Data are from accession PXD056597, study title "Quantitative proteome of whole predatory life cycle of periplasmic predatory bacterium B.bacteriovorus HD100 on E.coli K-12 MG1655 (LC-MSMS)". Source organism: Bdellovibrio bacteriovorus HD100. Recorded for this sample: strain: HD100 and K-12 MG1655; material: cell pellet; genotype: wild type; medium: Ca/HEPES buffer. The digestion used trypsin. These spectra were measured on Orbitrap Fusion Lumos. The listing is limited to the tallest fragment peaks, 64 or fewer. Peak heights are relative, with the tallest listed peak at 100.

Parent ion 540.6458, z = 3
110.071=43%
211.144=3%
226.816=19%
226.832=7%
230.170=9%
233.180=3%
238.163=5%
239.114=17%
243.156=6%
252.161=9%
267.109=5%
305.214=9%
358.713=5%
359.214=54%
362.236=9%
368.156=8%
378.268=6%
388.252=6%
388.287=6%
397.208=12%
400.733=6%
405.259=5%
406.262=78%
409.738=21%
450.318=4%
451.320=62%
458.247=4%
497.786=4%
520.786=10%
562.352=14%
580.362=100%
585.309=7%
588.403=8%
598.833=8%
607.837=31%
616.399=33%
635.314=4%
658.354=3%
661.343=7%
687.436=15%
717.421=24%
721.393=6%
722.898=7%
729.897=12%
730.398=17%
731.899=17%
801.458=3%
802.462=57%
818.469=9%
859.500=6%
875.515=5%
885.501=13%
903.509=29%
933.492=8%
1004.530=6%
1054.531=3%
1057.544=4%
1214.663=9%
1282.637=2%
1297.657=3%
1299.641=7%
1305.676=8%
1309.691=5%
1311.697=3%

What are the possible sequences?
- [TMTpro]-TPLADTHEK[TMTpro]	99%

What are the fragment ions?
110.07 imm H
211.14 int(PL)
239.11 int(TH)
267.11 int(HE)
305.21 tag ion
359.21 y3++
368.16 int(THE)
378.27 a1
397.21 int(PLAD)
400.73 y4-H2O++
406.26 b1
409.74 y4++
451.32 y1
458.25 y5-H2O++
520.79 b7++
562.35 y2-H2O
580.36 y2
585.31 b8++
588.40 a3
598.83 y8-H2O++
607.84 y8++
616.40 b3
635.31 int(PLADTH)
687.44 b4
717.42 y3
802.46 b5
818.47 y4
875.52 a6
885.50 b6-H2O
903.51 b6
933.49 y5
1004.53 y6
1214.66 y8

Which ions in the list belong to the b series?
b1, b3, b4, b5, b6, b7 and b8.

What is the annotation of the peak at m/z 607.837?
Ion: y8++. m/z: 607.837. Corresponds to the last 8 residues (PLADTHEK), charge 2+.